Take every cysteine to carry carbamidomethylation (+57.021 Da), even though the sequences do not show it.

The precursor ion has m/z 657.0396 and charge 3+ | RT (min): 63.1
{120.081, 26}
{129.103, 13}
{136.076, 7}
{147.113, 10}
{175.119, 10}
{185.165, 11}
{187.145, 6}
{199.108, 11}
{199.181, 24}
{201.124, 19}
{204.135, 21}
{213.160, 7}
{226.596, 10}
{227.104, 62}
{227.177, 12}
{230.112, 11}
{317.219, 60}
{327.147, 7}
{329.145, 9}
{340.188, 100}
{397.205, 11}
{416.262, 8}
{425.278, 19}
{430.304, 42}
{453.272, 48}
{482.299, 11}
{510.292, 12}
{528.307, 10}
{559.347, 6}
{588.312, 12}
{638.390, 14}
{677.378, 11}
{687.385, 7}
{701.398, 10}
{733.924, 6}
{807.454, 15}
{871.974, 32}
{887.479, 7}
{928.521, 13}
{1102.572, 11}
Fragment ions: 871.974 = y14++; 120.081 = F immonium; 199.181 = a2+; 807.454 = y13++; 928.521 = y15++; 227.177 = b2+; 677.378 = y11++; 175.119 = y1+; 733.924 = y12++
Plausible peptides:
  ILEFLFHSRPDLVNIR (90%)
Chemical formula: C92H145N25O23 | Bonds covered: 6 of 15 | Precursor neutral mass: 1968.097 Da | Residues the ladder does not order: F6-I15

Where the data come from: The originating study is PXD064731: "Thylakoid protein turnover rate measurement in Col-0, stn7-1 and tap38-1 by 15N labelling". The biological material was derived from Arabidopsis thaliana. Sample details: strain: Col-0; genotype: wild type; treatment: 15N metabolic labelling. The proteins underwent trypsin digestion. Mass spectrometer: Orbitrap Exploris 240. Fragmentation method: HCD.